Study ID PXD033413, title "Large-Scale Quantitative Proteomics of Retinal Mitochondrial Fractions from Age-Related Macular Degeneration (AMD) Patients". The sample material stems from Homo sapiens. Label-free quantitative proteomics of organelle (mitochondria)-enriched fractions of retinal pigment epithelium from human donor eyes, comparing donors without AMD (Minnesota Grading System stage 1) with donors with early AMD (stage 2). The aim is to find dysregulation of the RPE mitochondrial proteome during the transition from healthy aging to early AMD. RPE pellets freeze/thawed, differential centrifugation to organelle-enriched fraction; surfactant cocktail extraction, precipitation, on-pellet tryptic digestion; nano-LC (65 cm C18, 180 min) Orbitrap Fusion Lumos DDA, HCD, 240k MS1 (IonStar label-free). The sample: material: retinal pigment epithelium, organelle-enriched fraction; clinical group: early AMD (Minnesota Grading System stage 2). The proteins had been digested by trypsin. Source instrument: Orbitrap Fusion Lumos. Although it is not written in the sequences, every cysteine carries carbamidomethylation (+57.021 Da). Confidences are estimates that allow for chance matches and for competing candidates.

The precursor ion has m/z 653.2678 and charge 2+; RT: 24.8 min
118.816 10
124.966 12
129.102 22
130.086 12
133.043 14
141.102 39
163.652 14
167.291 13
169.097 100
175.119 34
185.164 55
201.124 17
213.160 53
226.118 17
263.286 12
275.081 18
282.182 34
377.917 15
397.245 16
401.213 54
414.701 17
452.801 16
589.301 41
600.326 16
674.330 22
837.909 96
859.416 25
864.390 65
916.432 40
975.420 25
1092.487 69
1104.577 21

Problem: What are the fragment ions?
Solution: 175.119 = y1; 401.213 = y3; 674.330 = y5; 859.416 = y8; 916.432 = y9; 275.081 = b3; 133.043 = a1

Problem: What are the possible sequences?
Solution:
* CGGDGGGACIPER - near certain, 99%

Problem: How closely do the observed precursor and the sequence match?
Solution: The m/z calculates to 653.2692, so the error is -2.1 ppm.